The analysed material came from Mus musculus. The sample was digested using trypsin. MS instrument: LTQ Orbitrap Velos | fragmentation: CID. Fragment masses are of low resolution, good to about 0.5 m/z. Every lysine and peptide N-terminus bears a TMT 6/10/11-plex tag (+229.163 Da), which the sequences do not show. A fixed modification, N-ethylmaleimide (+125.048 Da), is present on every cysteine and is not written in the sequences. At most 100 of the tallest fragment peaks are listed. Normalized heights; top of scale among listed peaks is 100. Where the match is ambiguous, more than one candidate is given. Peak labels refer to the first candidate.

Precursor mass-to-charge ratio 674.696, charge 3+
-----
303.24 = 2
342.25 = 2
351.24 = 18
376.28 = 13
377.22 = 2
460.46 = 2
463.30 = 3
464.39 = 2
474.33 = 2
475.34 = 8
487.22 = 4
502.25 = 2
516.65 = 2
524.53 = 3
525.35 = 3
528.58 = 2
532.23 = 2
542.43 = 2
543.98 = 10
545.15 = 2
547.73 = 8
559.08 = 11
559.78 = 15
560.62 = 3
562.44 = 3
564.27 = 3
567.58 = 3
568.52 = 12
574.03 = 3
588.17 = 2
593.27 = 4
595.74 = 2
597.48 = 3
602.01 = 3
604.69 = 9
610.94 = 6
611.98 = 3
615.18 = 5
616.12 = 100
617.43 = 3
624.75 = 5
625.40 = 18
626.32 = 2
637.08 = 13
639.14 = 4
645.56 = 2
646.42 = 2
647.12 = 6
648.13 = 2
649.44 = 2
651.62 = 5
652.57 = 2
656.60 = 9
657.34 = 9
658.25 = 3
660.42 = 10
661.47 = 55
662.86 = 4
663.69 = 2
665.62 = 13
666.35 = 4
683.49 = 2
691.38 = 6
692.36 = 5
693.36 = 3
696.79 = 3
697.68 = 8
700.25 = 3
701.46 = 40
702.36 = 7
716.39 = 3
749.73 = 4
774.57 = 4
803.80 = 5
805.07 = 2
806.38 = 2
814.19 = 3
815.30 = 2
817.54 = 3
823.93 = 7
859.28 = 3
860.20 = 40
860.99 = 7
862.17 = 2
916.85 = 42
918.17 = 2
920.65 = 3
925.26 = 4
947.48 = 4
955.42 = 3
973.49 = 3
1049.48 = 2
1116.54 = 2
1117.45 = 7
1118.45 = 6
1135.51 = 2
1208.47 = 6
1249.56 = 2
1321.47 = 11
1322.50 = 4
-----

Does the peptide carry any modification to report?
Nope.

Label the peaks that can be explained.
376.28,y1+
475.34,y2+
701.46,y4+
351.24,y4++
947.48,b6+
547.73,b7++
1208.47,b8+
604.69,b8++
661.47,b9++
823.93,b12++
377.22,y1+ 13C
702.36,y4+ 13C

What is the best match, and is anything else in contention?
GMGMCLFNLPEVK 99%

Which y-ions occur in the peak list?
y1, y2 and y4.

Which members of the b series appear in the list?
b6, b7, b8, b9 and b12.

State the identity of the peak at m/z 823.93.
m/z 823.93 corresponds to b12++, i.e. the first 12 residues (GMGMCLFNLPEV), charge 2+.